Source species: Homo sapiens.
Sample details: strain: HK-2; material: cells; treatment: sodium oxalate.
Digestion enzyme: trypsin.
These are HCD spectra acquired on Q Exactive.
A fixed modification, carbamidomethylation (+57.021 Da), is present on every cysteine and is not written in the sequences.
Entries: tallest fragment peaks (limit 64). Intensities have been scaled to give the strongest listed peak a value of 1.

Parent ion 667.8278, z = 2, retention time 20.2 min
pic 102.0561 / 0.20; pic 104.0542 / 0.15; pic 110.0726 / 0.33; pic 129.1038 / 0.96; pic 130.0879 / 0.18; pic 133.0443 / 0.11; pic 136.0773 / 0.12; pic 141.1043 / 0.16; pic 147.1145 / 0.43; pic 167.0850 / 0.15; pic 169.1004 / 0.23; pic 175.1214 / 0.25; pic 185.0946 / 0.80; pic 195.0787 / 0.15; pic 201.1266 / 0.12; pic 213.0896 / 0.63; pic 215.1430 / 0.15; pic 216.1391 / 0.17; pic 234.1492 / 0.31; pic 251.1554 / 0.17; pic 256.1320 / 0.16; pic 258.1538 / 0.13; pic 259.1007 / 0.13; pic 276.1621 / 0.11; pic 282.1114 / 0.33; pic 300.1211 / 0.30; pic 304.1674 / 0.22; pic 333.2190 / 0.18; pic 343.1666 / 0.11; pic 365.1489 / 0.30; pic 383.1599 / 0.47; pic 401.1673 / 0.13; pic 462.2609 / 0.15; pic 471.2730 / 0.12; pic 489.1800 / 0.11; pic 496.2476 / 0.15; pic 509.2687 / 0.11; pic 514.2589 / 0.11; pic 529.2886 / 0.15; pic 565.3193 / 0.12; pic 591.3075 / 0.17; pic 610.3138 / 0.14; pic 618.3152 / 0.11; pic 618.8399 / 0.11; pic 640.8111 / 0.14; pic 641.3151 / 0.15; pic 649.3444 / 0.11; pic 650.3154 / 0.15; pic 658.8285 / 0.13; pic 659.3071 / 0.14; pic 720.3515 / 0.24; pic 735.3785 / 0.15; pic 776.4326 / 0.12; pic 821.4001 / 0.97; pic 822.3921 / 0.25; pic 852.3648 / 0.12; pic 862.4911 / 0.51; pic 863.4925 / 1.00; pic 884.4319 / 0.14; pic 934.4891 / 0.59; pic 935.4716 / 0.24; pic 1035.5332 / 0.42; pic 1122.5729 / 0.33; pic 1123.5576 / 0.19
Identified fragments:
| m/z | ion |
|---|---|
| 147.1145 | y1 +K |
| 234.1492 | y2 +S |
| 333.2190 | y3 +V |
| 462.2609 | y4 +E |
| 591.3075 | y5 +E |
| 720.3515 | y6 +E |
| 821.4001 | y7 +T |
| 934.4891 | y8 +L |
| 1035.5332 | y9 +T |
| 1122.5729 | y10 +S |
| 610.3138 | y11(2+) +P |
| 213.0896 | b2 +DP |
| 300.1211 | b3 +S |
| 401.1673 | b4 +T |
| 514.2589 | b5 +L |
| 129.1038 | y1-H2O |
| 130.0879 | y1-NH3 |
| 216.1391 | y2-H2O |
| 509.2687 | y9-H2O(2+) |
| 195.0787 | b2-H2O |
| 282.1114 | b3-H2O |
| 383.1599 | b4-H2O |
| 496.2476 | b5-H2O |
| 185.0946 | a2 |
| 658.8285 | precursor-H2O(2+) |
| 659.3071 | precursor-NH3(2+) |
| 215.1430 | internal TL |
| 102.0561 | imm. E |
Best hit: DPSTLTEEEVSK
ID confidence: high, 99%
Modifications: none
Formula: C55H91N13O25
Monoisotopic mass: 1333.6249 Da
Precursor error: +12.1 ppm
Explained intensity: 57%
From protein: Monofunctional C1-tetrahydrofolate synthase, mitochondrial (MTHFD1L, Q6UB35)
Position in protein: 549-560
Organism: Homo sapiens
Termini: one end was not made by the enzyme